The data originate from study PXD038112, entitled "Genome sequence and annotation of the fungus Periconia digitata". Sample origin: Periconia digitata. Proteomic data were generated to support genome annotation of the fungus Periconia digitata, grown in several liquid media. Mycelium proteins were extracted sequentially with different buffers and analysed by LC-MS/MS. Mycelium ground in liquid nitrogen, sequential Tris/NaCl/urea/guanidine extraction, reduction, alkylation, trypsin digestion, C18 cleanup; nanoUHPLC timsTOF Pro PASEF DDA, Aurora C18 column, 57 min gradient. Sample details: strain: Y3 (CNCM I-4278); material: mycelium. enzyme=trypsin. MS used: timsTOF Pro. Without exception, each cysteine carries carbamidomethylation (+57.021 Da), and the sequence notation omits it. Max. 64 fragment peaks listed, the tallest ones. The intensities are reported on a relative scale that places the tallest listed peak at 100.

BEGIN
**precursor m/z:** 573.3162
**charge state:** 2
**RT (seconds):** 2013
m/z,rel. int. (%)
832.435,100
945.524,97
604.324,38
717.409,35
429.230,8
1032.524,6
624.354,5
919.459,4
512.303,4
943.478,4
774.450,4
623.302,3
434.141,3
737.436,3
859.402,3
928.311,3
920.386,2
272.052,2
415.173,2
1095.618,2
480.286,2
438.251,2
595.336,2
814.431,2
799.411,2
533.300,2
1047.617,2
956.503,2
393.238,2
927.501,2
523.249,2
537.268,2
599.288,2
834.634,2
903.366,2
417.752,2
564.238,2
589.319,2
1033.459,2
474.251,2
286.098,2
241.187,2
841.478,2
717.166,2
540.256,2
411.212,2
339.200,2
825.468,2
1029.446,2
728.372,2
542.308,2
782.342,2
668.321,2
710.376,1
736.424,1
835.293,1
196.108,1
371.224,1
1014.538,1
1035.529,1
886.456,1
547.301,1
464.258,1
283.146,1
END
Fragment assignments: 547.301 [y5], 604.324 [y6], 717.409 [y7], 832.435 [y8], 945.524 [y9], 429.230 [b4], 542.308 [b5], 814.431 [y8-18], 927.501 [y9-18], 464.258 [y9-18^2]
Suggested sequence: SLLDIGLEASK
Conf.: 0.99
Runners-up: none found
Modified residues: none
Theoretical neutral mass: 1144.6340 Da
Mass error: -14.0 ppm
Protein: Rho-GAP domain-containing protein (PDIGIT_LOCUS14050, A0A9W4XU89)
Protein positions: 914-924
Measured neutral mass: 1144.618 Da